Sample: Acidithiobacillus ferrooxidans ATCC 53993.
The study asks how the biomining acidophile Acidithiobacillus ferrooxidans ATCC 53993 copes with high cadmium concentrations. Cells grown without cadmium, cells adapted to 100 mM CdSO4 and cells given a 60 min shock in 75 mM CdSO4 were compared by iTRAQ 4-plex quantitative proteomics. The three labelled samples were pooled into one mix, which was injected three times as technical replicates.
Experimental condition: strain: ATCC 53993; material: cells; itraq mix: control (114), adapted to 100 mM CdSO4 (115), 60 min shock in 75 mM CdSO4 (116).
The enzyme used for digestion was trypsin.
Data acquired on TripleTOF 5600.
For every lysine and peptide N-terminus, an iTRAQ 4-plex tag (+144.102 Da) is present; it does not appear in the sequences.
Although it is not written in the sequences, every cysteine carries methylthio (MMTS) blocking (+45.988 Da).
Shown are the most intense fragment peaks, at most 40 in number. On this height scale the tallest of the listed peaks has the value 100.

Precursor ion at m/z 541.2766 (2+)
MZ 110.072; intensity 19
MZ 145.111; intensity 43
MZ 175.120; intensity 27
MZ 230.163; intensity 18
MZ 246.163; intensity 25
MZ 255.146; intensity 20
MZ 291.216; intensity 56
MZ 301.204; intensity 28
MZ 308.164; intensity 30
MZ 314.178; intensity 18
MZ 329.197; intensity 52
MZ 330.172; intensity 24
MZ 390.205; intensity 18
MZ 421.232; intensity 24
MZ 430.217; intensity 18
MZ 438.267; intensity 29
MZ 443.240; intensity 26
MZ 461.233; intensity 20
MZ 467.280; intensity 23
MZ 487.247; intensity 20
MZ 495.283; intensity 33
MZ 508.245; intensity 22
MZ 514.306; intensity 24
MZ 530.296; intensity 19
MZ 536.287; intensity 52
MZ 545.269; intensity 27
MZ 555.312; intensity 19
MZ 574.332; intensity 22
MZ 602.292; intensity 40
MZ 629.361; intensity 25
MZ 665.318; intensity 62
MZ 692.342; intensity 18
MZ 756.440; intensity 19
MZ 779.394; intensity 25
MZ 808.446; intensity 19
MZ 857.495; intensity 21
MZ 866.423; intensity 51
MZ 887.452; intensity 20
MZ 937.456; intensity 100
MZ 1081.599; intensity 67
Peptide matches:
1) ASSALLCAR - very high, 99%
Mods: only the fixed ones
Error: -14.3 ppm
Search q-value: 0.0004
Neutral mass: 1080.539 Da
Residues whose order the peaks leave open: A4-L5, L6-A8
Peak assignments: 175.120 [y1] | 508.245 [y4] | 779.394 [y7] | 866.423 [y8] | 390.205 [b3] | 574.332 [b5] | 443.240 [b4-H2O] | 145.111 [whole tag]
Probable second peptide in the scan: YIDELNQGTDGPR, 3+, precursor 541.26. Ions: 329.197 [y3] | 536.287 [b3] | 545.269 [y5] | 602.292 [y6]